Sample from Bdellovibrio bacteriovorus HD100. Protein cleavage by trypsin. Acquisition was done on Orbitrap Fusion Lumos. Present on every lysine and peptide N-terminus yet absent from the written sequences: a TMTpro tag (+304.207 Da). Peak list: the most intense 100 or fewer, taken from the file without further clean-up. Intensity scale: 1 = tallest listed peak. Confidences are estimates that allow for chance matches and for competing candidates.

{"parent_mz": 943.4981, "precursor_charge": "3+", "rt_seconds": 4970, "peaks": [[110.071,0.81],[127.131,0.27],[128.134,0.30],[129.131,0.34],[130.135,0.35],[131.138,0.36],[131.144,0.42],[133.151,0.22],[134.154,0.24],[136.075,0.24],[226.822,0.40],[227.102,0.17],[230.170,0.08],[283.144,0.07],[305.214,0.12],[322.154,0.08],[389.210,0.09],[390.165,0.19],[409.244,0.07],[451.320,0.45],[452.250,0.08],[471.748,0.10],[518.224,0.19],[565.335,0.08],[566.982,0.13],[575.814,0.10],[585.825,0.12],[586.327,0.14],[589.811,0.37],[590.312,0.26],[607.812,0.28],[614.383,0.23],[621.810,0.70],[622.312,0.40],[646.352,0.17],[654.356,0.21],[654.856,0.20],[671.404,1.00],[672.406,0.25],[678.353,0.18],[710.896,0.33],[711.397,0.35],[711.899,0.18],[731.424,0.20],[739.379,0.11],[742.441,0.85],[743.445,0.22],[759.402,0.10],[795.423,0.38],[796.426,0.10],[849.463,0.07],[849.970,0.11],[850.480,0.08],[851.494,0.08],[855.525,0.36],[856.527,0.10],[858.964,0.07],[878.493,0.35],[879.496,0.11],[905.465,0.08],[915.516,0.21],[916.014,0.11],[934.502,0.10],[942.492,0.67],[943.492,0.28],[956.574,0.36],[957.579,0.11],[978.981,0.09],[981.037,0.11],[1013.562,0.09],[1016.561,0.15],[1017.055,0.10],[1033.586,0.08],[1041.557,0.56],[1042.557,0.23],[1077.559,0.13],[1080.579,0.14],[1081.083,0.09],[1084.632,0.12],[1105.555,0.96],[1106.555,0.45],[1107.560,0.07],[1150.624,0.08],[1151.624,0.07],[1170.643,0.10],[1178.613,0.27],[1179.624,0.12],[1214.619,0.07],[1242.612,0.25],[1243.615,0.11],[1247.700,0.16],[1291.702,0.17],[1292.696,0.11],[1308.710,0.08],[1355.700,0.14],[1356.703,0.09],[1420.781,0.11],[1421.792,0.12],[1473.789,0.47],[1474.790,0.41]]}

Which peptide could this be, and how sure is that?
M[Oxidation]LTEFYHLPEYQTLAGYK (almost certain)

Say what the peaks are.
671.404: y3, 1105.555: b6, 742.441: y4, 110.071: H immonium, 621.810: b7++, 1041.557: b6-CH4SO, 1473.789: y10, 451.320: y1, 1106.555: b6 isotope, 131.144: reporter, 1474.790: y10 isotope, 622.312: b7++ isotope, 795.423: b4, 131.138: reporter, 855.525: y5, 956.574: y6, 130.135: reporter, 878.493: b5-CH4SO, 129.131: reporter, 128.134: reporter, 943.492: parent+++, 127.131: reporter, 1178.613: b7-CH4SO, 1242.612: b7, 672.406: y3 isotope, 136.075: Y immonium, 134.154: reporter, 614.383: y2, 1042.557: b6-CH4SO isotope, 743.445: y4 isotope, 133.151: reporter, 731.424: b4-CH4SO, 518.224: internal PEYQ, 390.165: internal PEY, 678.353: b8++, 227.102: internal PE, 1291.702: b8-CH4SO, 1247.700: y8, 1355.700: b8, 1077.559: a6, 1084.632: y7, 1179.624: b7-CH4SO isotope, 305.214: cleaved tag, 1243.615: b7 isotope, 957.579: y6 isotope, 879.496: b5-CH4SO isotope, 1292.696: b8-CH4SO isotope, 796.426: b4 isotope, 856.527: y5 isotope, 1356.703: b8 isotope, 565.335: b2, 452.250: b1, 1214.619: a7, 1107.560: b6 2nd isotope

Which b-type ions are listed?
b1, b2, b4, b6, b7 and b8.

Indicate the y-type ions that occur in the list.
y1, y2, y3, y4, y5, y6, y7, y8 and y10.

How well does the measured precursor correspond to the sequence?
m/z (calc) = 943.4990; error = -1.0 ppm.

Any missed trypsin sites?
There are none.